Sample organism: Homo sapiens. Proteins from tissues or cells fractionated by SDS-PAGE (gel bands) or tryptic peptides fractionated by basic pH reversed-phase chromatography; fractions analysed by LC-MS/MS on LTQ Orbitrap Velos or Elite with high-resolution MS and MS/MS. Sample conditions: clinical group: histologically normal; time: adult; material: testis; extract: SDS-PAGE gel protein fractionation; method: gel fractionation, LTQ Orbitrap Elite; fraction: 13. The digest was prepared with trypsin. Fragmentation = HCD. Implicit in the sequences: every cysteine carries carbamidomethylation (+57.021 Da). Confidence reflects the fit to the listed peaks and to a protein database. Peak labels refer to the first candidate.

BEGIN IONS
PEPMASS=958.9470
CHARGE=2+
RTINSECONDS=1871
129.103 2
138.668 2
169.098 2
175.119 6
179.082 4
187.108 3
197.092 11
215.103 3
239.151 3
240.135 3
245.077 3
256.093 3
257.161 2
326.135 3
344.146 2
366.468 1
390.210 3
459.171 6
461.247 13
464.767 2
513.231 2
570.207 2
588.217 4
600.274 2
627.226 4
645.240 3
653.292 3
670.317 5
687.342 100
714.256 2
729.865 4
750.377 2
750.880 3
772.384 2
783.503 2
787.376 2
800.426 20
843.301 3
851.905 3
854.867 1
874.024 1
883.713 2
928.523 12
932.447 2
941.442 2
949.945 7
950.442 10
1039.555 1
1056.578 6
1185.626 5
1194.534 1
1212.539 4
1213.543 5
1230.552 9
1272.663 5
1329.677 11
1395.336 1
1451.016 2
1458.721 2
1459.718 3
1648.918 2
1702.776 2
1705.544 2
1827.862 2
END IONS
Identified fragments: {"y1": 175.119, "a2": 187.108, "b2-H2O": 197.092, "b2": 215.103, "int. ED": 245.077, "int. QK": 257.161, "b3-H2O": 326.135, "b3": 344.146, "y3": 390.210, "b4": 459.171, "y4": 461.247, "y8++": 464.767, "int. PEATN": 513.231, "b5-H2O": 570.207, "b5": 588.217, "b6-H2O": 627.226, "b6": 645.240, "y6-NH3": 670.317, "y6": 687.342, "b7-H2O": 714.256, "y13++": 729.865, "y14++": 787.376, "y7": 800.426, "b8-H2O": 843.301, "y15++": 851.905, "y8": 928.523, "parent-H2O++": 949.945, "parent-NH3++": 950.442, "y9-NH3": 1039.555, "y9": 1056.578, "y10": 1185.626, "b11-H2O": 1212.539, "b11-H2O isotope": 1213.543, "b11": 1230.552, "y11": 1272.663, "y12": 1329.677, "y13": 1458.721, "y13 isotope": 1459.718, "y15": 1702.776}
Rank 1: [Acetyl]-ATEDEGSEQKIPEATNR (prob. 0.99)
Chemical formula: C77H125N23O34
Matched intensity: 85%
Bonds covered: 13 of 16
Protein: Antithrombin-III (SERPINC1, P01008)
Residues: 62-78
Precursor neutral mass: 1915.879 Da
Residues the ladder does not order: A1-T2, P12-E13, T15-N16